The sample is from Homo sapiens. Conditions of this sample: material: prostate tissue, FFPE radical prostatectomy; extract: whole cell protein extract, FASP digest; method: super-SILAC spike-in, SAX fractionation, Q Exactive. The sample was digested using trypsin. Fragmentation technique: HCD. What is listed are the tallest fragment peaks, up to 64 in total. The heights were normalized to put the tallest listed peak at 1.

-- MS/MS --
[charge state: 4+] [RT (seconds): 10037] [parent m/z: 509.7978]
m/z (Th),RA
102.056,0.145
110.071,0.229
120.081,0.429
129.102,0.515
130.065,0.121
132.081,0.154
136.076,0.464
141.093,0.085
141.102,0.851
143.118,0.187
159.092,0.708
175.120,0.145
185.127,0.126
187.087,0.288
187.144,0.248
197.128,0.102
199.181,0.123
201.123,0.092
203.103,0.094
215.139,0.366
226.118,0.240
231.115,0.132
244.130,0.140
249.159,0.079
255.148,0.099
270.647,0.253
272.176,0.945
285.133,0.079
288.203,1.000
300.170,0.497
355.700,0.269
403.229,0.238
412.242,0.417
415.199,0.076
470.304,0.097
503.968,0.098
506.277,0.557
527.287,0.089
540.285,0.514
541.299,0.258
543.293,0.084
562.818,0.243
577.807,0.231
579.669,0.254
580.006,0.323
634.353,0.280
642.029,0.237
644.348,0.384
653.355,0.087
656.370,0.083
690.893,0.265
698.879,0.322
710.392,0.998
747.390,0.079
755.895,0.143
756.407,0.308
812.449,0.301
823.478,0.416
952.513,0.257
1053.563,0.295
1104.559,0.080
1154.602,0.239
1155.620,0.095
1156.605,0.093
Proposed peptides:
1) IWIDKILTTEIGLHDLR, 99%
PTMs: none
Share of listed intensity explained: 60%
Source protein: ATP-binding cassette sub-family C member 4 (ABCC4, O15439)
Protein's organism: Homo sapiens
Measured neutral mass: 2035.162 Da
Residues the ladder does not order: I1-W2, D4-K5, G12-L13
Marked peaks: 102.056: imm(E); 110.071: imm(H); 159.092: imm(W); 175.120: y1; 187.144: internal-LT-28; 197.128: internal-LT-18; 203.103: internal-TT; 215.139: internal-LT; 244.130: internal-DK; 270.647: y4^2+; 272.176: a2; 288.203: y2; 300.170: b2; 355.700: y6^2+; 403.229: y3; 412.242: y7^2+; 415.199: internal-WID; 527.287: y9^2+; 540.285: y4; 543.293: internal-WIDK; 577.807: y10^2+; 579.669: y15^3+; 580.006: y15^3+ isotope; 634.353: y11^2+; 656.370: b5; 690.893: y12^2+; 710.392: y6; 812.449: y14^2+; 823.478: y7; 952.513: y8; 1053.563: y9; 1154.602: y10